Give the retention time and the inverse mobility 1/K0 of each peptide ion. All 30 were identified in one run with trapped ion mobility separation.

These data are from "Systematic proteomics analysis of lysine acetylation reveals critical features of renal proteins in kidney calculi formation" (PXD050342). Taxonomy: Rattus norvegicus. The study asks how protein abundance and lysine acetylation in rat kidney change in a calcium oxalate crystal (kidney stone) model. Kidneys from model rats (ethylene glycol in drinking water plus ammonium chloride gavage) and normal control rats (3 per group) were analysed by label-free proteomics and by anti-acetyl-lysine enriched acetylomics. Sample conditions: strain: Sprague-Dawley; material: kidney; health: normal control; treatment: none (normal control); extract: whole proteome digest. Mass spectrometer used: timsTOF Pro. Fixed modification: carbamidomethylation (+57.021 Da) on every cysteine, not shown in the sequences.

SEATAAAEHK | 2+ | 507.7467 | 6.3 min | 0.899
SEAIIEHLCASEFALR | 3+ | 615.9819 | 64.5 min | 0.888
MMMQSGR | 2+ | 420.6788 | 9.9 min | 0.787
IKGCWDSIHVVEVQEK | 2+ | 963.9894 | 40.5 min | 1.230
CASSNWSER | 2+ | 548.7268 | 10.1 min | 0.869
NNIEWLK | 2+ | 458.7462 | 39.3 min | 0.824
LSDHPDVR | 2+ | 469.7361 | 8.2 min | 0.869
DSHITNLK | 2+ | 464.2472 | 9.7 min | 0.830
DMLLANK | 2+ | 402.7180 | 25.3 min | 0.771
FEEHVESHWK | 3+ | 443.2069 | 14.9 min | 0.765
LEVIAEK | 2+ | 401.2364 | 21.1 min | 0.777
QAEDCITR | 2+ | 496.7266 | 8.8 min | 0.843
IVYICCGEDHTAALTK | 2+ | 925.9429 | 34.5 min | 1.188
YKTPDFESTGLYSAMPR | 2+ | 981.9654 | 54.9 min | 1.171
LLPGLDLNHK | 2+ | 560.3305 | 42.8 min | 0.944
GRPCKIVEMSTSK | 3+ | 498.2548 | 10.5 min | 0.810
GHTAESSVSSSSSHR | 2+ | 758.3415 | 6.3 min | 1.086
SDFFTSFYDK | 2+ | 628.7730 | 65.0 min | 0.939
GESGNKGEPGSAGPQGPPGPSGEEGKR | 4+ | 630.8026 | 10.6 min | 0.927
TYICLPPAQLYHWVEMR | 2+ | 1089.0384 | 79.0 min | 1.312
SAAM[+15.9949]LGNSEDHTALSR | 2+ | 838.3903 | 14.8 min | 1.145
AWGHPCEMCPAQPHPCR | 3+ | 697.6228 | 19.8 min | 0.929
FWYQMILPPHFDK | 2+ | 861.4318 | 78.5 min | 1.156
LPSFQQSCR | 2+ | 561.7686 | 24.6 min | 0.888
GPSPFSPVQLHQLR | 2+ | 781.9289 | 47.9 min | 1.046
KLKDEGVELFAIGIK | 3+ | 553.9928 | 58.5 min | 0.830
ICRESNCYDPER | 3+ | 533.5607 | 9.4 min | 0.824
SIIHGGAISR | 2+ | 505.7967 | 14.2 min | 0.899
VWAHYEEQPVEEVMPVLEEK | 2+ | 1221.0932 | 67.0 min | 1.314
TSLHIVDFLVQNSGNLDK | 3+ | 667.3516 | 75.4 min | 0.896